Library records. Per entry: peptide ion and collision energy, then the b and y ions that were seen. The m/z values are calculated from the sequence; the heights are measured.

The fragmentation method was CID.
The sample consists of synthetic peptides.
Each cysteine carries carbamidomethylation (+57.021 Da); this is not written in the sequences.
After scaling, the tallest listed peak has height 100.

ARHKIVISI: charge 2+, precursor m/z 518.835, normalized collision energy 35
219.134=13.0% "y2"
228.146=2.0% "b2"
247.153=5.0% "b4++"
303.695=3.0% "b5++"
332.218=5.0% "y3"
353.230=5.0% "b6++"
365.204=3.0% "b3"
405.266=3.0% "y7++"
409.772=100.0% "b7++"
431.286=6.0% "y4"
453.288=70.0% "b8++"
483.316=5.0% "y8++"
493.299=9.0% "b4"
606.383=14.0% "b5"
672.465=2.0% "y6"
705.452=22.0% "b6"
809.524=4.0% "y7"
818.536=13.0% "b7"
905.568=2.0% "b8"

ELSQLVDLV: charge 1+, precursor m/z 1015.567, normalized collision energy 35
458.225=2.0% "b4"
558.350=2.0% "y5"
571.309=7.0% "b5"
670.377=18.0% "b6"
686.408=4.0% "y6"
773.440=3.0% "y7"
785.404=29.0% "b7"
898.488=100.0% "b8"

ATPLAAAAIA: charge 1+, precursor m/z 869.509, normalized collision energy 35
525.303=2.0% "b6"
596.340=5.0% "b7"
667.377=28.0% "b8"
697.424=3.0% "y8"
780.461=100.0% "b9"
798.472=1.0% "y9"

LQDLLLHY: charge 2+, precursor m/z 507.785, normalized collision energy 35
182.081=3.0% "y1"
242.150=30.0% "b2"
319.140=11.0% "y2"
357.177=12.0% "b3"
417.248=13.0% "b7++"
432.224=14.0% "y3"
451.243=9.0% "y7++"
470.261=6.0% "b4"
545.308=16.0% "y4"
583.345=5.0% "b5"
658.392=12.0% "y5"
696.429=4.0% "b6"
773.419=100.0% "y6"
833.488=5.0% "b7"
901.478=4.0% "y7"

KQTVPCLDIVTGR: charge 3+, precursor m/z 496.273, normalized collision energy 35
175.119=18.9% "y1"
216.632=5.4% "y4++"
229.142=5.4% "b4++"
232.140=13.5% "y2"
273.174=8.1% "y5++"
330.687=10.8% "y6++"
333.188=40.6% "y3"
358.208=16.2% "b3"
387.229=8.1% "y7++"
414.226=37.8% "b7++"
432.257=100.0% "y4"
457.277=72.9% "b4"
467.245=5.4% "y8++"
471.739=40.6% "b8++"
515.771=62.2% "y9++"
528.281=89.2% "b9++"
545.341=21.6% "y5"
554.330=2.7% "b5"
565.305=29.7% "y10++"
577.816=40.6% "b10++"
615.829=2.7% "y11++"
628.339=32.4% "b11++"
656.850=5.4% "b12++"
660.367=40.6% "y6"
679.858=2.7% "y12++"
714.360=10.8% "b6"
773.452=5.4% "y7"
827.444=8.1% "b7"
942.471=8.1% "b8"

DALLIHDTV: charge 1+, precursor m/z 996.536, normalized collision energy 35
300.155=6.0% "b3"
413.239=22.0% "b4"
471.220=82.0% "y4"
526.324=16.0% "b5"
584.304=27.0% "y5"
663.382=65.0% "b6"
697.388=16.0% "y6"
778.409=92.0% "b7"
810.472=13.0% "y7"
879.457=100.0% "b8"
881.509=25.0% "y8"

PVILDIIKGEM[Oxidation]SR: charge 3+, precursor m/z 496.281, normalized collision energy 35
197.128=12.1% "b2"
298.129=1.0% "y5++"
310.213=6.1% "b3"
362.176=8.1% "y6++"
409.186=7.1% "y3"
418.718=6.1% "y7++"
423.297=7.1% "b4"
446.797=7.1% "b8++"
475.308=68.7% "b9++"
532.774=17.2% "y9++"
538.229=13.1% "y4"
539.829=5.1% "b10++"
589.316=31.3% "y10++"
595.250=34.4% "y5"
613.347=14.1% "b11++"
645.858=100.0% "y11++"
651.408=8.1% "b6"
656.863=2.0% "b12++"
695.392=41.4% "y12++"
723.345=10.1% "y6"
764.492=4.0% "b7"
836.429=3.0% "y7"

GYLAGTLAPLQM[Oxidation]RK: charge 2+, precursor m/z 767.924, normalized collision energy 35
221.092=2.2% "b2"
303.214=4.3% "y2"
334.176=10.9% "b3"
405.213=8.7% "b4"
430.245=6.5% "y7++"
450.249=8.7% "y3"
462.235=4.3% "b5"
486.787=4.3% "y8++"
537.310=8.7% "y9++"
563.282=8.7% "b6"
565.821=17.4% "y10++"
578.308=21.7% "y4"
601.340=26.1% "y11++"
657.882=17.4% "y12++"
676.366=17.4% "b7"
691.392=8.7% "y5"
694.871=10.9% "b13++"
739.413=65.2% "y13++"
747.404=23.9% "b8"
788.445=100.0% "y6"
844.456=6.5% "b9"
859.482=84.8% "y7"
957.540=6.5% "b10"
972.566=30.4% "y8"
1073.614=10.9% "y9"
1130.635=23.9% "y10"
1201.672=8.7% "y11"
1232.634=4.3% "b12"
1388.735=6.5% "b13"

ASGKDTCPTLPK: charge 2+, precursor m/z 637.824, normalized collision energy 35
244.166=60.7% "y2"
344.193=3.6% "b4"
357.250=7.1% "y3"
358.194=1.8% "y6++"
458.297=1.8% "y4"
459.220=19.6% "b5"
466.231=1.8% "y8++"
516.245=1.8% "b10++"
530.279=14.3% "y9++"
555.350=39.3% "y5"
558.790=55.4% "y10++"
560.267=8.9% "b6"
564.771=3.6% "b11++"
602.306=25.0% "y11++"
715.381=17.9% "y6"
720.298=23.2% "b7"
816.428=41.1% "y7"
817.351=16.1% "b8"
918.399=7.1% "b9"
931.455=75.0% "y8"
1031.483=100.0% "b10"
1059.550=1.8% "y9"
1116.572=3.6% "y10"

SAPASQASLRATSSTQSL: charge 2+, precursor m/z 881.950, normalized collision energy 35
347.193=3.0% "y3"
448.240=5.0% "y4"
535.272=6.0% "y5"
542.257=2.0% "b6"
613.294=3.0% "b7"
614.818=1.0% "b13++"
622.304=13.0% "y6"
700.326=5.0% "b8"
708.857=2.0% "b15++"
718.871=2.0% "y14++"
723.352=10.0% "y7"
772.887=21.0% "b16++"
794.389=24.0% "y8"
802.916=100.0% "y16++"
813.410=4.0% "b9"
816.403=24.0% "b17++"
838.434=2.0% "y17++"
950.490=14.0% "y9"
969.511=15.0% "b10"
1040.548=16.0% "b11"
1063.574=4.0% "y10"
1141.596=42.0% "b12"
1150.606=10.0% "y11"
1221.643=7.0% "y12"
1228.628=25.0% "b13"
1315.660=18.0% "b14"
1349.702=3.0% "y13"
1416.708=9.0% "b15"
1436.734=3.0% "y14"

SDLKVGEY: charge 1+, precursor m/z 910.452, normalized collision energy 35
316.150=2.0% "b3"
444.245=10.0% "b4"
467.214=4.0% "y4"
543.314=47.0% "b5"
595.309=11.0% "y5"
600.335=9.0% "b6"
708.393=100.0% "y6"
729.378=42.0% "b7"